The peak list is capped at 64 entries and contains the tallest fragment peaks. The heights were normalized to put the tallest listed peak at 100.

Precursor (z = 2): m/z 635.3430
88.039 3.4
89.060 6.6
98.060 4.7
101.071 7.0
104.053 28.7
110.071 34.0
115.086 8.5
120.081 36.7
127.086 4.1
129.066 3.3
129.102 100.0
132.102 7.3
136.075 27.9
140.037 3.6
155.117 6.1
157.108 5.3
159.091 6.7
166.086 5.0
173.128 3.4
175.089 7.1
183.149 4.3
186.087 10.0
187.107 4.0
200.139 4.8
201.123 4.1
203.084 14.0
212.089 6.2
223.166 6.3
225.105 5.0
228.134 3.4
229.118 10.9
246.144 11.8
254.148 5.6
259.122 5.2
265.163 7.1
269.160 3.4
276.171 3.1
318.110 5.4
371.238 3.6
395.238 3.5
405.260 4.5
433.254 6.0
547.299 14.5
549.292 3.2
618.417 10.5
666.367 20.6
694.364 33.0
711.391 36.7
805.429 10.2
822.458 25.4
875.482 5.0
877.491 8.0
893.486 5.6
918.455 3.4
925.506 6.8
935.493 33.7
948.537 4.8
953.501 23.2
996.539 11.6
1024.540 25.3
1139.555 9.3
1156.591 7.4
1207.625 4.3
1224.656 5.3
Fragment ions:
y1: 132.102
y2: 246.144
b3: 433.254
b4: 547.299
b5: 694.364
b6: 822.458
b7: 953.501
b8: 1024.540
y2-H2O: 228.134
y2-NH3: 229.118
b6-NH3: 805.429
b7-H2O: 935.493
a3: 405.260
a5: 666.367
a7: 925.506
a8: 996.539
M immonium: 104.053
F immonium: 120.081
Y immonium: 136.075
Putative IDs:
1) RYINFKMANL | almost certain
Calculated mass: 1268.6700 Da
Error: +1.2 ppm
Taxon: Homo sapiens
Measured neutral mass: 1268.671 Da
Residues the ladder does not order: R1-I3

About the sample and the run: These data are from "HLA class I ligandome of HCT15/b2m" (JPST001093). The sample was sourced from Homo sapiens. Immunopeptidomics study profiling the HLA class I ligandome (peptides presented by HLA class I) of the colorectal cancer cell line HCT15 carrying beta-2-microglobulin (HCT15/b2m). HLA class I complexes were immunoprecipitated with the W6/32 antibody and the eluted peptides analysed by LC-MS/MS; a single run is deposited. No digest: the peptides were measured without adding a protease. Instrument = Q Exactive.